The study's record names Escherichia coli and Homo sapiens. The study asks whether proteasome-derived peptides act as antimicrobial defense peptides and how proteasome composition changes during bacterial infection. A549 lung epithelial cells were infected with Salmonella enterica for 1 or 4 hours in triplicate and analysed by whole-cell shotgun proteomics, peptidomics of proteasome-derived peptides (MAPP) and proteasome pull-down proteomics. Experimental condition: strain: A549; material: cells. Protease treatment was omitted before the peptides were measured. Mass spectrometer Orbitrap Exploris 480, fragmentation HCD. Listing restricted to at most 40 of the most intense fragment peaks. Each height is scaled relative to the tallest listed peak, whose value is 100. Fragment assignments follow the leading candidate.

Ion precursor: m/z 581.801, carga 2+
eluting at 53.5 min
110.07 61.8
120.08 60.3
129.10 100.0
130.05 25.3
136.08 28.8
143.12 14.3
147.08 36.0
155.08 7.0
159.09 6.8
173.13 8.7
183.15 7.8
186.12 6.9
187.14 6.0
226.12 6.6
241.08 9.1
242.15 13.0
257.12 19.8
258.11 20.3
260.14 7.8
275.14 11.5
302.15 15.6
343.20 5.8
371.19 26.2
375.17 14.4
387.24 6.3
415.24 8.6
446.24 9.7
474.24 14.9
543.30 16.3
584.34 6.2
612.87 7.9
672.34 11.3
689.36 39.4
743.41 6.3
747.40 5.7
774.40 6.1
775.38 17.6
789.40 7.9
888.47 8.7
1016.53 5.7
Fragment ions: y1 +Q 147.08; y2 +Q 275.14; y6 689.36; b2 +MK 260.14; b3 +D 375.17; b4 +V 474.24; b7 +PGF 775.38; b8 +L 888.47; b9 +Q 1016.53; y1-NH3 130.05; y2-H2O 257.12; y2-NH3 258.11; y3-NH3 371.19; y6-NH3 672.34; a4 446.24; internal PG 155.08; internal LQ 242.15; internal PGF 302.15; internal KDV 343.20; internal PGFL 415.24; internal PGFLQ 543.30; imm. F 120.08
Peptide call: MKDVPGFLQQ [99%]
Modified residues: none; Intensity explained: 57%; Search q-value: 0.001; From protein: 26S proteasome non-ATPase regulatory subunit 13 (PSMD13, Q9UNM6); Protein's organism: Homo sapiens; Measured neutral mass: 1161.587 Da; Order taken from the database: M1-K2, P5-F7